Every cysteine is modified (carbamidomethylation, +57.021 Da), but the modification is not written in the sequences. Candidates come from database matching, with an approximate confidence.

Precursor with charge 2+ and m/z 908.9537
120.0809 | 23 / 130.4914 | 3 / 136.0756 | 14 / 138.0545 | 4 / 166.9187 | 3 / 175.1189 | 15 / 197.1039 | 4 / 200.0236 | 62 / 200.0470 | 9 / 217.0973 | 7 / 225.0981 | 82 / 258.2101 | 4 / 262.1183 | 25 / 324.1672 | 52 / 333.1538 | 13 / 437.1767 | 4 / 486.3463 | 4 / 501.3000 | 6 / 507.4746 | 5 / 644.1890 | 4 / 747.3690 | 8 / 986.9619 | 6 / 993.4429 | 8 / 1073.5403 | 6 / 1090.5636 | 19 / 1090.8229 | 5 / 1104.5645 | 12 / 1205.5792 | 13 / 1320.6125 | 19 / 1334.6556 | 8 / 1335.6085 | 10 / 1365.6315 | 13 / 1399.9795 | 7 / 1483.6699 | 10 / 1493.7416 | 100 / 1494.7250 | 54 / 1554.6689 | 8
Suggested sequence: SHVPEFFSNRDPLGSK - 0.60
Interpreted peaks: imm(F) = 120.0809 | a2 = 197.1039 | b2 = 225.0981 | b3 = 324.1672 | y5 = 501.3000 | y13^2+ = 747.3690 | y13 = 1493.7416

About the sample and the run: Material from Apis mellifera was analysed. For digestion, trypsin was used. The instrument was Q Exactive.